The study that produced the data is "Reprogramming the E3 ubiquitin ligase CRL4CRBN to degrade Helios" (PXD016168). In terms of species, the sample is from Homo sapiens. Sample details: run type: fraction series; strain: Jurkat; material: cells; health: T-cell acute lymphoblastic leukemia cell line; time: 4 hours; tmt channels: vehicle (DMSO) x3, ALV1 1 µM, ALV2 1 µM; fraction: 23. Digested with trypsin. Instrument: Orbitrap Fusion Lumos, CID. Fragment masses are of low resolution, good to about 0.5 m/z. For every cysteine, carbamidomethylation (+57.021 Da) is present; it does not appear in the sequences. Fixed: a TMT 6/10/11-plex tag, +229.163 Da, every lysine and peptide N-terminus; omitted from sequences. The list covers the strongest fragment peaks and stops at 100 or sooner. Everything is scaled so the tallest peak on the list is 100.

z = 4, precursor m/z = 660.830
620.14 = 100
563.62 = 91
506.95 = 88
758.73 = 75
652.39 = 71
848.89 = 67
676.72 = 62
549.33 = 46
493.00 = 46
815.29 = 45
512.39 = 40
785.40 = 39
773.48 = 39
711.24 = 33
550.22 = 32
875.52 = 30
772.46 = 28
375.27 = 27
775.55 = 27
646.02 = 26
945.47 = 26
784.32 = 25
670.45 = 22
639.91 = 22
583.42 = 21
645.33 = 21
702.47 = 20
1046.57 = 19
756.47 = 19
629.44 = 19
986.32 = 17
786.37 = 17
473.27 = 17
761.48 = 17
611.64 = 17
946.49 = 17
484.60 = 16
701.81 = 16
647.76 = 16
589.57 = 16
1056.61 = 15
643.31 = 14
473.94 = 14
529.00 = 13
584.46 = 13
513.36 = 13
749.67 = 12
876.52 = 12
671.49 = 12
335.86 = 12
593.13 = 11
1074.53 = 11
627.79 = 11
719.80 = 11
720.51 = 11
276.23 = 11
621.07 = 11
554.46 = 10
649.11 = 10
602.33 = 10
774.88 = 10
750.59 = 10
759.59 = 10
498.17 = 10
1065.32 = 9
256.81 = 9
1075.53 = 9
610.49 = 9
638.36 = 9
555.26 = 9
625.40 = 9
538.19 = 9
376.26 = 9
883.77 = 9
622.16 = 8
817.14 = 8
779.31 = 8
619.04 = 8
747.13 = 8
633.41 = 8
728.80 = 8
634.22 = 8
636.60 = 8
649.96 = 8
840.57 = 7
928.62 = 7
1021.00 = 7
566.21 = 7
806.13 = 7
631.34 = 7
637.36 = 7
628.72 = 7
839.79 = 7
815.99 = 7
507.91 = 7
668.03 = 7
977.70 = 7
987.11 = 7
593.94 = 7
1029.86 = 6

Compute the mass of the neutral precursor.
The neutral mass is 2639.291 Da, from (m/z − 1.00728) × 4.

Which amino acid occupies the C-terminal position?
R, that is, arginine.

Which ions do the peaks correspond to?
y3 +SLR at 375.27; y4 +H at 512.39; y5 +A at 583.42; y6 +S at 670.45; y6(2+) at 335.86; y7 +D at 785.40; y8 +C at 945.47; y9 +E at 1074.53; y11(2+) +SQ at 645.33; y12(2+) +L at 701.81; y13(2+) +L at 758.73; y14(2+) +L at 815.29; y15(2+) +H at 883.77; b4 at 633.41; b5 +Q at 761.48; b6 +N at 875.52; b7(2+) +H at 506.95; b8(2+) +L at 563.62; b9(2+) +L at 620.14; b10(2+) +L at 676.72; b13(2+) +SQE at 848.89; b14(2+) +C at 928.62; b15(2+) +D at 986.32; b17(2+) +SA at 1065.32; y14-H2O(2+) at 806.13; y3+i at 376.26; y4+i at 513.36; y6+i at 671.49; y7+i at 786.37; b6+i at 876.52; y8+i at 946.49; y9+i at 1075.53

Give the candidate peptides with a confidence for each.
TNSTQNHLLLSQECDSAHSLR
Posterior probability: 99%

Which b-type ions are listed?
b4, b5, b6, b7, b8, b9, b10, b13, b14, b15 and b17.

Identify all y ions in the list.
y3, y4, y5, y6, y7, y8, y9, y11, y12, y13, y14 and y15.